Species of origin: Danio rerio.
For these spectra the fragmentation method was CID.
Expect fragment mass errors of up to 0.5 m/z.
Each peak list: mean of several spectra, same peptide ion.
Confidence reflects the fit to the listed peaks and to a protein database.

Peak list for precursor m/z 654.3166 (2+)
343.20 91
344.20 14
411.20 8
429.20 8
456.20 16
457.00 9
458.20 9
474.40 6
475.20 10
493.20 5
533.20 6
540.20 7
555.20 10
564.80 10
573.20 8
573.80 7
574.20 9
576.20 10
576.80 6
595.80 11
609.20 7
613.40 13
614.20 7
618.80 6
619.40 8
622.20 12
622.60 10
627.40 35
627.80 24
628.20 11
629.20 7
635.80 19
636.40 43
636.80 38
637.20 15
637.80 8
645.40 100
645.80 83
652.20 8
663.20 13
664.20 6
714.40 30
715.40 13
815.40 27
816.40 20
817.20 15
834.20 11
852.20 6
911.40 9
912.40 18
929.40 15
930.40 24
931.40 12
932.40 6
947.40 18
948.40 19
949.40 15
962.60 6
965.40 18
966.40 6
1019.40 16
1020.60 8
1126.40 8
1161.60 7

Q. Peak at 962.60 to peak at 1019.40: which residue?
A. The spacing of 56.80 matches glycine (G), whose residue mass is 57.02.

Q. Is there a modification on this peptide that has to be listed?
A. Yes, it has oxidation on M6.

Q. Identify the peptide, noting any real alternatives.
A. GSGSGM(ox)TSGNLPVK (prob. 0.99)

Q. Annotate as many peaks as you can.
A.
y(3)	343.20
y(4)	456.20
y(6)	627.40
y(7)	714.40
y(8)	815.40
y(9)	962.60
y(10)	1019.40
b(6)	493.20
b(10)	852.20
b(11)	965.40
b(13)	1161.60
b(6)-H2O	475.20
b(7)-H2O	576.20
b(8)-H2O	663.20
b(10)-H2O	834.20
b(11)-H2O	947.40
b(11)-NH3	948.40
parent-H2O^2	645.40
b(8)-H2O isotope	664.20
y(7) isotope	715.40
b(11)-NH3 isotope	949.40
b(11) isotope	966.40
y(10) isotope	1020.60

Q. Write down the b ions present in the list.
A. b6, b10, b11 and b13.

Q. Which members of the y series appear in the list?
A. y3, y4, y6, y7, y8, y9 and y10.

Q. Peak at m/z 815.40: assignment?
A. The ion observed at m/z 815.40 is y(8). It represents the last 8 residues (TSGNLPVK), charge 1+.